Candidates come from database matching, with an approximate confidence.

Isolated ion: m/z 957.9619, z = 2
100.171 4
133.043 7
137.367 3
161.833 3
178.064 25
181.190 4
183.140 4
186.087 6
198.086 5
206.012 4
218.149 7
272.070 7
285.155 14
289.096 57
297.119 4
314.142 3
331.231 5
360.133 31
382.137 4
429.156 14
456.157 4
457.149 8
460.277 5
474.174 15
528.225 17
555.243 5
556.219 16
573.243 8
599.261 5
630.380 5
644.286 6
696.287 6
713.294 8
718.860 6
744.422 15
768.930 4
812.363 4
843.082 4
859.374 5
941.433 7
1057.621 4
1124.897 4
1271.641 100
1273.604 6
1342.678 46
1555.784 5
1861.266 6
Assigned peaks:
- 133.043: a1+
- 186.087: internal-AN
- 218.149: y2+
- 272.070: b2-NH3+
- 285.155: internal-ANV
- 289.096: b2+
- 331.231: y3+
- 360.133: b3+
- 429.156: internal-PNC[+57.0215]G
- 457.149: b4-NH3+
- 460.277: y4+
- 474.174: b4+
- 528.225: internal-PNC[+57.0215]GV
- 556.219: b5-NH3+
- 573.243: b5+
- 630.380: y6+
- 644.286: b6+
- 744.422: y7+
- 1271.641: y12+
- 1342.678: y13+
- 1555.784: y15+
Call: C[+57.0215]QANVAPNC[+57.0215]GVNAVELAK
Confidence: 99%
PTMs: carbamidomethylation on C1 and carbamidomethylation on C9; Chemical formula: C78H131N25O27S2; Explained intensity: 74%; Species: Homo sapiens

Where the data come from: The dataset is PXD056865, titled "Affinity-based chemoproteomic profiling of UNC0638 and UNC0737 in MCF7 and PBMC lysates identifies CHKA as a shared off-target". Sample organism: Homo sapiens. The sample: strain: peripheral blood mononuclear cells; material: whole cell lysate; extract: affinity pull-down on immobilised UNC0965 (biotinylated UNC0638). The protease used was trypsin. The spectra were recorded on Q Exactive. Multiply charged fragments may be listed at their singly charged m/z, since the data were charge-deconvoluted.